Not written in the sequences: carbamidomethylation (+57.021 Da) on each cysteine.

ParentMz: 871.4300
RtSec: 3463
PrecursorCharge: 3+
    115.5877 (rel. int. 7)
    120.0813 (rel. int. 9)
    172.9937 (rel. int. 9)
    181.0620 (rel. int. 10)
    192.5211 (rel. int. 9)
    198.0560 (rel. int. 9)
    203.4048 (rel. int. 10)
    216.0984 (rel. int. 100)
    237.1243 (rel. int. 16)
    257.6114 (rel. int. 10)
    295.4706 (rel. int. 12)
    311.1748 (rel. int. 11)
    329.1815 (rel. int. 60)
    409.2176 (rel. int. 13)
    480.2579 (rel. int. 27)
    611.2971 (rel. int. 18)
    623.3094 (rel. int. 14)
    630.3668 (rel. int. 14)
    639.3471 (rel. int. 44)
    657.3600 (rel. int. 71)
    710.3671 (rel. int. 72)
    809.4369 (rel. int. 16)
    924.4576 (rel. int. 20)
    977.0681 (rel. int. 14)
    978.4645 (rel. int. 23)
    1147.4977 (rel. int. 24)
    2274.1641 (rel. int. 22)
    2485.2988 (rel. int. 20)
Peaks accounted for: [(409.2176, "y3 +FSR"), (480.2579, "y4 +A"), (611.2971, "y5 +M"), (710.3671, "y6 +V"), (809.4369, "y7 +V"), (924.4576, "y8 +D"), (978.4645, "y18(2+)"), (216.0984, "b2 +SQ"), (329.1815, "b3 +L"), (657.3600, "b6 +SQL"), (311.1748, "b3-H2O"), (639.3471, "b6-H2O"), (120.0813, "Imm-F")]
Matches:
#1 SQLSQLPPHSIDQGAEDVVMAFSR - 90%
PTMs: none | Elemental formula: C112H178N32O38S | Mass error: -0.7 ppm | Share of listed intensity explained: 71% | Taxon: Homo sapiens | Residues whose order the peaks leave open: S1-Q2, S4-L6, P7-E16, F22-R24

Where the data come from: Sample source (organism): Homo sapiens. Fragmentation | HCD.